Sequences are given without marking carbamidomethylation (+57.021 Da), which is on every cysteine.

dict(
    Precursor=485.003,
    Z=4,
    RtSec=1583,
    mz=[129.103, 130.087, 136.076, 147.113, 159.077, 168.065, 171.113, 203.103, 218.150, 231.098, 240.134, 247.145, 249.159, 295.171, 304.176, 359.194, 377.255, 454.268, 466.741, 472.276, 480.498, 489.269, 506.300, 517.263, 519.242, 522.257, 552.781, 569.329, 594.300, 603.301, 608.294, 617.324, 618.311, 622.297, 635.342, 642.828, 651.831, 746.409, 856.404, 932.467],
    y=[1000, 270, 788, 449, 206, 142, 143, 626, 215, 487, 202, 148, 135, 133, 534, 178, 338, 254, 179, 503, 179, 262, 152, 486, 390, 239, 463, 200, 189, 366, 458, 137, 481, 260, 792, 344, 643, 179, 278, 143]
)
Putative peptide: TEKIYPTATGEKEENVK
Confidence: 99%
Lower-ranked matches: none
Mods: none | Bonds covered: 12 of 16 | Protein match: Tyrosine-protein phosphatase non-receptor type 12 (PTPN12, Q05209) | Residues: 44-60 | Precursor neutral mass: 1935.983 Da
Explained peaks:
mz,ion
147.113,y1
489.269,y4
618.311,y5
746.409,y6
932.467,y8
466.741,y8 2+
517.263,y9 2+
552.781,y10 2+
603.301,y11 2+
651.831,y12 2+
231.098,b2
359.194,b3
472.276,b4
635.342,b5
129.103,y1-H2O
130.087,y1-NH3
594.300,y11-H2O 2+
642.828,y12-H2O 2+
454.268,b4-H2O
617.324,b5-H2O
203.103,a2
480.498,p-H2O 4+
159.077,internal TG
136.076,imm(Y)

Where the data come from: The origin of the sample is Homo sapiens. The proteins underwent trypsin digestion. The spectra were recorded with HCD fragmentation.